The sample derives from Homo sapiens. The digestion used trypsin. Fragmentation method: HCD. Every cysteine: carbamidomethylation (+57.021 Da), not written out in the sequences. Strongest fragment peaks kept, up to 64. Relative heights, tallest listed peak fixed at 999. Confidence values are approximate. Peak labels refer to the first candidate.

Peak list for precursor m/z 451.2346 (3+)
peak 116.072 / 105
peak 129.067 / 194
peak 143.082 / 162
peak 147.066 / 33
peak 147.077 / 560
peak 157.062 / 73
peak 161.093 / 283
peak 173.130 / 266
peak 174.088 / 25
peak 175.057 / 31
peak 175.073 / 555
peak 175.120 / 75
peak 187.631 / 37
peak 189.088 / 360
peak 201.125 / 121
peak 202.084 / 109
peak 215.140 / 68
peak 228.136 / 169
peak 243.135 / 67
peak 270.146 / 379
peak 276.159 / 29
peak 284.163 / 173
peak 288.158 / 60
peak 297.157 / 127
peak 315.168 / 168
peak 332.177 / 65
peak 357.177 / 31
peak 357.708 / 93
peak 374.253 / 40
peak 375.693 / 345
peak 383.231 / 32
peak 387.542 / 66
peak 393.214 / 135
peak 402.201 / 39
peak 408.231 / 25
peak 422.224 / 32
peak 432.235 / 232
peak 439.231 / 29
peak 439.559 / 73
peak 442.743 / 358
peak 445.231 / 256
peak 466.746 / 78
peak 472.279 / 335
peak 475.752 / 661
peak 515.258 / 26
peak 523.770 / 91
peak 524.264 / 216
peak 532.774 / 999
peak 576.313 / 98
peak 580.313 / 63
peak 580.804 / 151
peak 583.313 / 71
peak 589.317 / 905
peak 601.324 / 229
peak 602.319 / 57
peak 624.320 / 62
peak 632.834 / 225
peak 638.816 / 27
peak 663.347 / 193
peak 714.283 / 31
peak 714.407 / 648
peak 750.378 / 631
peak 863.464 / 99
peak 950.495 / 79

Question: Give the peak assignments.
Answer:
ion	m/z
y10 2+	532.774
y11 2+	589.317
y9 2+	475.752
y7	750.378
a2	147.077
b2	175.073
b3-H2O	270.146
y7 2+	375.693
int(SL-CO)	173.130
prec-H2O 3+	445.231
y8 2+	432.235
y12 2+	632.834
y10-NH3 2+	524.264
y6	663.347
int(LN)	228.136
int(SLN)	315.168
y11-NH3 2+	580.804
y11 3+	393.214
int(SLN-H2O)	297.157
int(SL)	201.125
int(NS)	202.084
y8	863.464
y5	576.313
y10-H2O 2+	523.770
y9	950.495
y9-H2O 2+	466.746
y1	175.120
b2-H2O	157.062
y6 2+	332.177
y11-H2O 2+	580.313
y12-NH3 2+	624.320
b3	288.158
b6	602.319
y3	374.253
b4	402.201
y3 2+	187.631
y12 3+	422.224
int(NS-CO)	174.088

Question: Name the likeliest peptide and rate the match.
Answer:
  SSLNSISSSDAKR | 0.99